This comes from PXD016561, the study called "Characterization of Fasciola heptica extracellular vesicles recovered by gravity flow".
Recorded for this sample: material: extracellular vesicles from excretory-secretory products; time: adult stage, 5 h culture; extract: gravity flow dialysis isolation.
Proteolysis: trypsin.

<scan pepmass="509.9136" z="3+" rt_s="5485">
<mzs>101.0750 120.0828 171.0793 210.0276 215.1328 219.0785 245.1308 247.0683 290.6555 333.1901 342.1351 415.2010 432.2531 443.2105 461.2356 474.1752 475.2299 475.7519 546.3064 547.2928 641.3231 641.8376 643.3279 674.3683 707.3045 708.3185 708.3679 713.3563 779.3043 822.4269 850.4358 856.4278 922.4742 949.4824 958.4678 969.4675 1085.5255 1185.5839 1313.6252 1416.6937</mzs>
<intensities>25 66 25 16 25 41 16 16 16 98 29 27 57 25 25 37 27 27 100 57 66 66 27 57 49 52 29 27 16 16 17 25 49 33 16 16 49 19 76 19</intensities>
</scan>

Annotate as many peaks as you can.
imm F at 120.0828, a2+ at 219.0785, y3+ at 333.1901, y4+ at 432.2531, internal PVYT at 461.2356, y5+ at 546.3064, y11++ at 641.3231, y6+ at 674.3683, b6+ at 707.3045, y8+ at 922.4742, y9+ at 1085.5255

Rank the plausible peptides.
DMPVYTFQNVTGR (prob. 0.99)